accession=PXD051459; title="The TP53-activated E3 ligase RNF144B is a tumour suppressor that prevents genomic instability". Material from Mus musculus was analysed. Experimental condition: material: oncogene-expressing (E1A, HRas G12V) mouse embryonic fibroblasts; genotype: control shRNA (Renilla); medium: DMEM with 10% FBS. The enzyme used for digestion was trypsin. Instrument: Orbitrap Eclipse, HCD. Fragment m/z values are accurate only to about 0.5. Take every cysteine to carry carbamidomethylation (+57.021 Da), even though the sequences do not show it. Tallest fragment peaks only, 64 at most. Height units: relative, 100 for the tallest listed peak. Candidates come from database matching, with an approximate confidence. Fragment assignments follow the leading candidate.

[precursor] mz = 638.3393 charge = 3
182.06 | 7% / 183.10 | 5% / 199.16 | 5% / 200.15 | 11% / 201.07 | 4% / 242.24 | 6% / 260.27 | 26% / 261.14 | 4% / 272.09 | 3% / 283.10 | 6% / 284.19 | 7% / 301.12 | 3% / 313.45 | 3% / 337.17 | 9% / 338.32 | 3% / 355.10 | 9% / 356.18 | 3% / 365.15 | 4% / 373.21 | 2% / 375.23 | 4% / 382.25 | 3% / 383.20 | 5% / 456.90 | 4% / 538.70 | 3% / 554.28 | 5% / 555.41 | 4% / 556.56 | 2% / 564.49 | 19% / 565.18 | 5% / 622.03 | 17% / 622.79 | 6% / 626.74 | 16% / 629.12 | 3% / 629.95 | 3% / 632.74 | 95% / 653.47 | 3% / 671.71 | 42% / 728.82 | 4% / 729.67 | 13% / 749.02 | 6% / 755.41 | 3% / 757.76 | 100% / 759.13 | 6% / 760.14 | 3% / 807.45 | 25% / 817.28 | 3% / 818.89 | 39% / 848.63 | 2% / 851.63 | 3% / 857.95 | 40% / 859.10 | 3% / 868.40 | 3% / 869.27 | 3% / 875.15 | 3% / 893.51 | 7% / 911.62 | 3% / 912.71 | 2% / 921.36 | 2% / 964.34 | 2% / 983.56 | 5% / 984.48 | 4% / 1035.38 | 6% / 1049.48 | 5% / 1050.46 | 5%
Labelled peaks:
* 260.27 = y2+ +LK
* 375.23 = y3+ +D
* 755.41 = y7+
* 911.62 = y8+ +R
* 564.49 = y10++ +TD
* 622.03 = y11++ +N[Deamidated]
* 671.71 = y12++ +V
* 757.76 = y14++ +GD
* 857.95 = y16++ +TV
* 200.15 = b2+ +QA
* 301.12 = b3+ +T
* 337.17 = y9-H2O+++
* 284.19 = b3-NH3+
* 382.25 = b4-H2O+
* 383.20 = b4-NH3+
* 554.28 = b6-H2O+
* 653.47 = b7-H2O+
* 818.89 = b16-H2O++ or b16-NH3++
* 632.74 = prec-H2O+++
Ranking:
1) QATVGDVN[Deamidated]TDRPGLLDLK - very likely, 90%
Formula: C81H137N23O30 | Precursor error: +3.1 ppm | Bond coverage: 10 of 17